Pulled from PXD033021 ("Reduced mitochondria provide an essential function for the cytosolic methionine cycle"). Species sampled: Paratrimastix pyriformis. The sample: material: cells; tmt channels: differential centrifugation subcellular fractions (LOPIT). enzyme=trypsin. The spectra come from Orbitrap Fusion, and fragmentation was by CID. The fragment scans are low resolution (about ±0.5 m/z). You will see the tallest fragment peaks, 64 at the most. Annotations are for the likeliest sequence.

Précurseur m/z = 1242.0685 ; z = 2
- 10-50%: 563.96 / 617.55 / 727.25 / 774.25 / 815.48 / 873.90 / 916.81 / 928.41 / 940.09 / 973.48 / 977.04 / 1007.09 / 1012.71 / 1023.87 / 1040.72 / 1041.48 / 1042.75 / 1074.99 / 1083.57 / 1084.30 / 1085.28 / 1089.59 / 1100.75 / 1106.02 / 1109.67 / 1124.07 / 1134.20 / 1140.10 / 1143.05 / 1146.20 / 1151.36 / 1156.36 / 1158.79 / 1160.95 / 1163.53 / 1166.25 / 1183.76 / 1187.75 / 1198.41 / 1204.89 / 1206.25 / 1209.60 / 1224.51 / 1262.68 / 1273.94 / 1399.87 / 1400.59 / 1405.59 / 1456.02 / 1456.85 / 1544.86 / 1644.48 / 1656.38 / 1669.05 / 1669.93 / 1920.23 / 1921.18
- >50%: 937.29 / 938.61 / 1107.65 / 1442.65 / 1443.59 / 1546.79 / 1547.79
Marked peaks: 563.96 is y4, 727.25 is y5, 937.29 is y7, 1084.30 is y8, 1442.65 is y11, 815.48 is b5, 928.41 is b6, 1041.48 is b7, 1546.79 is b11, 1085.28 is y8 iso1, 1443.59 is y11 iso1, 1547.79 is b11 iso1
Candidates, best first: {"(tmt)-GSDYYLINEDFPLYQEC(cam)Q": "weak"}